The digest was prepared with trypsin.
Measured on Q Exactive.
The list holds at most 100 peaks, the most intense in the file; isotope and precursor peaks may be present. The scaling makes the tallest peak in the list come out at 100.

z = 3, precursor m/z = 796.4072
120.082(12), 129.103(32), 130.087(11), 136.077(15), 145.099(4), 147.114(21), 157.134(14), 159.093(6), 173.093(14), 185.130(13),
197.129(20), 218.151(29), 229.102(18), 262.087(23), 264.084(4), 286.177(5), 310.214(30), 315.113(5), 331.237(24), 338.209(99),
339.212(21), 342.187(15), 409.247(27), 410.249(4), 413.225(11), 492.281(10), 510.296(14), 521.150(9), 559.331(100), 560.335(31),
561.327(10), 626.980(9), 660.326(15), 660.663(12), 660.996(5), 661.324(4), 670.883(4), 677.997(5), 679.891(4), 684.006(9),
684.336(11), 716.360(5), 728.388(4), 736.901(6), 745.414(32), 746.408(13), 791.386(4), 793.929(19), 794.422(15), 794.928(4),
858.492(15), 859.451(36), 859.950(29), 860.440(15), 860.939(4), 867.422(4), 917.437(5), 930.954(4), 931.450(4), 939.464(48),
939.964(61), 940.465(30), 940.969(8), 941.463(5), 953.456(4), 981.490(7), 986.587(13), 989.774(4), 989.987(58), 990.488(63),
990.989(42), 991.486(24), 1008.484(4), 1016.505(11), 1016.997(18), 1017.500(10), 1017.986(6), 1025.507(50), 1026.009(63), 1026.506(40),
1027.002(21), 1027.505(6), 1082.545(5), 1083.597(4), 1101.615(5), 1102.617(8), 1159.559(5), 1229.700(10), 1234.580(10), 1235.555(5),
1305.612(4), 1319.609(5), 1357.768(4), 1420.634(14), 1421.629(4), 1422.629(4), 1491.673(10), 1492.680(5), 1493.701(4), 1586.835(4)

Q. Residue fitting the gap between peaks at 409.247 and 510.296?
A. For a gap of 101.049, the match is threonine (T), with residue mass 101.048.

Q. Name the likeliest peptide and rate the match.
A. (-17.03)-QIIATC(+57.02)MNDQKDKLWPMLAK
Match confidence: very strong, 99%

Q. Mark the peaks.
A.
m/z 147.114: y1
m/z 218.151: y2
m/z 331.237: y3
m/z 559.331: y5
m/z 745.414: y6
m/z 858.492: y7
m/z 986.587: y8
m/z 1101.615: y9
m/z 1229.700: y10
m/z 1357.768: y11
m/z 736.901: y12^2
m/z 1586.835: y13
m/z 793.929: y13^2
m/z 859.451: y14^2
m/z 939.464: y15^2
m/z 989.987: y16^2
m/z 1025.507: y17^2
m/z 684.006: y17^3
m/z 338.209: b3
m/z 409.247: b4
m/z 510.296: b5
m/z 129.103: y1-H2O
m/z 130.087: y1-NH3
m/z 728.388: y6-NH3
m/z 1083.597: y9-H2O
m/z 670.883: y11-NH3^2
m/z 930.954: y15-NH3^2
m/z 981.490: y16-NH3^2
m/z 1016.505: y17-H2O^2
m/z 1016.997: y17-NH3^2
m/z 492.281: b5-H2O
m/z 197.129: a2
m/z 310.214: a3
m/z 145.099: AT-CO internal
m/z 157.134: IA-CO internal
m/z 173.093: AT internal
m/z 185.130: IA internal
m/z 229.102: PM internal
m/z 262.087: TC(+57.02) internal
m/z 286.177: IAT internal
m/z 342.187: PML internal
m/z 413.225: PMLA internal
m/z 521.150: C(+57.02)MND internal
m/z 159.093: immonium W
m/z 339.212: b3 13C
m/z 410.249: b4 13C
m/z 560.335: y5 13C
m/z 684.336: y17^3 13C
m/z 859.950: y14^2 13C
m/z 931.450: y15-NH3^2 13C
m/z 939.964: y15^2 13C
m/z 940.465: y15^2 13C2
m/z 940.969: y15^2 13C3
m/z 990.488: y16^2 13C
m/z 990.989: y16^2 13C2
m/z 991.486: y16^2 13C3
m/z 1017.500: y17-NH3^2 13C
m/z 1026.009: y17^2 13C
m/z 1026.506: y17^2 13C2
m/z 1027.002: y17^2 13C3